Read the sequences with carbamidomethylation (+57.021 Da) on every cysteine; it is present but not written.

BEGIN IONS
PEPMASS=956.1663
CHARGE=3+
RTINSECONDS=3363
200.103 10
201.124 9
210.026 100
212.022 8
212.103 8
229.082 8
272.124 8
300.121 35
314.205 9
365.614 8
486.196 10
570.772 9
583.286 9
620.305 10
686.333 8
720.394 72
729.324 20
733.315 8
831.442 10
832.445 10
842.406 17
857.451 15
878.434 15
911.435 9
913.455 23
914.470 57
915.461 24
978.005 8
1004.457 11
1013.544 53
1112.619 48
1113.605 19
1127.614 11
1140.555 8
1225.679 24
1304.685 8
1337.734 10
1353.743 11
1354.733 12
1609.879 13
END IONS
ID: [+42.0106]-ADAWKDLASGTVGGAAQLVVGHPFDTIK 99%
Calculated monoisotopic mass: 2865.4661 Da
Precursor mass error: +3.8 ppm
Share of listed intensity explained: 60%
Cleavages seen: 15 of 27
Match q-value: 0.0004
Precursor neutral mass: 2865.477 Da
Identified fragments:
- 720.394: y6+
- 914.470: y8+
- 1013.544: y9+
- 1112.619: y10+
- 300.121: b3+
- 1225.679: y11+
- 913.455: b8+
- 729.324: b6+
- 842.406: b7+
- 857.451: y7+
- 1609.879: y16+
- 1353.743: y12+
- 620.305: b12-H2O++
- 486.196: b4+
- 200.103: internal-AQ
- 201.124: internal-TV
- 570.772: b11-H2O++
- 686.333: b14++
- 229.082: b2+
- 272.124: a3+

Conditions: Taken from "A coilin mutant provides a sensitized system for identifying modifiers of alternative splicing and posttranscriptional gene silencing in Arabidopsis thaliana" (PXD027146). The sample analysed here came from Arabidopsis thaliana. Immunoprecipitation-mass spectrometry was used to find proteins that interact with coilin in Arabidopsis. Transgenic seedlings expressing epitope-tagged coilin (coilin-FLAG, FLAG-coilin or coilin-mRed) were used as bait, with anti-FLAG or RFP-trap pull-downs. Recorded for this sample: strain: Col-0; material: seedlings; time: 2 weeks old. Protease used: trypsin. The measurements used Q Exactive as the mass spectrometer and HCD for fragmentation.